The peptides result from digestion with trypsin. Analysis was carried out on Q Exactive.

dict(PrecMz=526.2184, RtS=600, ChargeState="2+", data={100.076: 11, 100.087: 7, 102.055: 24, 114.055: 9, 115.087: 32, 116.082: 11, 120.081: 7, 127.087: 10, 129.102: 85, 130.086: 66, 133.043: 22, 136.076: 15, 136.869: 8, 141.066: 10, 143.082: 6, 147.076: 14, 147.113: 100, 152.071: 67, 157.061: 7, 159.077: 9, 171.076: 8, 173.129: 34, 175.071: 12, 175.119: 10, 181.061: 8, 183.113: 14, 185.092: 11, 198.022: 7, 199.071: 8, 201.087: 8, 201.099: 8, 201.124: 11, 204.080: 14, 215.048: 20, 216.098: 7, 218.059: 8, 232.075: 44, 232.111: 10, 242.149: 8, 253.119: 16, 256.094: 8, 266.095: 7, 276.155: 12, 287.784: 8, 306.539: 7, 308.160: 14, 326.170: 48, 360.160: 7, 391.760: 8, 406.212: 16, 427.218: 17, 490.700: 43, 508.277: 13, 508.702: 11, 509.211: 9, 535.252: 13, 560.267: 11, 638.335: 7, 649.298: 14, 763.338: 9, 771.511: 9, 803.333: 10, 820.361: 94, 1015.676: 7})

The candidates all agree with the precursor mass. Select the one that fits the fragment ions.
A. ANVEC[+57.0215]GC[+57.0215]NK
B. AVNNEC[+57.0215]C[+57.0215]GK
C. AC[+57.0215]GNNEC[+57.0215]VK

Result: C, AC[+57.0215]GNNEC[+57.0215]VK. Looking at matched b and y ions, we get 2 for A, 2 for B and 8 for C.

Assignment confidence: confident
Assigned peaks: 102.055: immonium E, 129.102: y1-H2O, 130.086: y1-NH3, 133.043: immonium C(cam), 147.113: y1, 204.080: a2, 232.075: b2, 406.212: y3, 490.700: y8 2+, 535.252: y4, 649.298: y5, 763.338: y6, 803.333: y7-NH3, 820.361: y7